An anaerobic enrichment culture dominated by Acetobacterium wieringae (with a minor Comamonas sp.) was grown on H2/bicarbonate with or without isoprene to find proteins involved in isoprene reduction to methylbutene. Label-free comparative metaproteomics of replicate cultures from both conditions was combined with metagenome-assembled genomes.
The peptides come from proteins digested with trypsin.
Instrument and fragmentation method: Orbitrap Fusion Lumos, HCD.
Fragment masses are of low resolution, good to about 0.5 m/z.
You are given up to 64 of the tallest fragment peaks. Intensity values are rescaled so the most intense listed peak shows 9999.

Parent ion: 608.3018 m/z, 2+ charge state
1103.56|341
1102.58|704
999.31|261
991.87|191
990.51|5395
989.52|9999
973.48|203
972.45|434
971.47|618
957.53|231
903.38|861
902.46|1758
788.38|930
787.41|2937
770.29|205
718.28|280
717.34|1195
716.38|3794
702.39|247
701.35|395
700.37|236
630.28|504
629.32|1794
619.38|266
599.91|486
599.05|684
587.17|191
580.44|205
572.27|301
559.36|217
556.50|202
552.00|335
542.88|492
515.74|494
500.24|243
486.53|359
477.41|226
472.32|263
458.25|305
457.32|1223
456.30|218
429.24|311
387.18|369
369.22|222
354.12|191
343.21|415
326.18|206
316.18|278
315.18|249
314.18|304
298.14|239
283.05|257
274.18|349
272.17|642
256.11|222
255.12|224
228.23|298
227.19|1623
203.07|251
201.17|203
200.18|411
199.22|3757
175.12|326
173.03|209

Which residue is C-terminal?
Arginine [R].

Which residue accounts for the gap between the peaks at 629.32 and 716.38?
Between the peaks lies a gap of 87.06, matching serine (S), for which the residue mass is 87.03.

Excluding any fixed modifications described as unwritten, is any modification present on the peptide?
No, there is none to report.

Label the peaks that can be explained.
175.12	y1 +R
272.17	y2 +P
343.21	y3 +A
457.32	y4 +N
572.27	y5 +D
629.32	y6 +G
716.38	y7 +S
787.41	y8 +A
902.46	y9 +D
989.52	y10 +S
1102.58	y11 +L
227.19	b2 +LL
314.18	b3 +S
429.24	b4 +D
500.24	b5 +A
255.12	y2-NH3
326.18	y3-NH3
971.47	y10-H2O
199.22	a2
472.32	a5
559.36	a6
458.25	y4 M+1
630.28	y6 M+1
717.34	y7 M+1
788.38	y8 M+1
903.38	y9 M+1
990.51	y10 M+1
1103.56	y11 M+1

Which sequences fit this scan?
- LLSDASGDNAPR | firm, 99%

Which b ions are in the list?
b2, b3, b4 and b5.

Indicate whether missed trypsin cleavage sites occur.
None were missed.

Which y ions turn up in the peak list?
y1, y2, y3, y4, y5, y6, y7, y8, y9, y10 and y11.

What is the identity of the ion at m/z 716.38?
At m/z 716.38 the ion is y7, which denotes the last 7 residues (SGDNAPR), charge 1+.